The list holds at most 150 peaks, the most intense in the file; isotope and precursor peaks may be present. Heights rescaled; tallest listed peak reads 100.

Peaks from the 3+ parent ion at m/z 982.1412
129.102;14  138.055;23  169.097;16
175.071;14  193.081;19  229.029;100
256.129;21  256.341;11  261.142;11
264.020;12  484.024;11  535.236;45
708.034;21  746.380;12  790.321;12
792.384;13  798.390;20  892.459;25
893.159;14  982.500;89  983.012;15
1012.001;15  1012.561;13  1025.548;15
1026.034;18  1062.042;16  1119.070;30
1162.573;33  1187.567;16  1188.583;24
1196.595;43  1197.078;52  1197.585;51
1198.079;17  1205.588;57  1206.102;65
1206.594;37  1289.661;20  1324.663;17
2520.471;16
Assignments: y2 = 193.081, y6 = 535.236, b19(2+) = 1025.548, b23(2+) = 1205.588, b25(2+) = 1289.661, y2-18 = 175.071, b23-18(2+) = 1196.595, b23-17(2+) = 1197.078, b26-17(2+) = 1324.663, int APS = 256.129, b23-17(2+) M+1 = 1197.585, b23-17(2+) M+2 = 1198.079
Leading candidate: KRFPEAPSC[Carbamidomethyl]SVSISHVGPIADSSPASSSS
Est. probability: 60%
Alternative assignments: n/a
Observed mass: 2943.402 Da

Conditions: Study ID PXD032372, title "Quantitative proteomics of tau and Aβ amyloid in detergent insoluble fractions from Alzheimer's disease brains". Sample organism: Homo sapiens. Conditions of this sample: material: frontal cortex; clinical group: Alzheimer's disease. Digest: Lys-N. Instrument = Orbitrap Eclipse; fragmentation = HCD.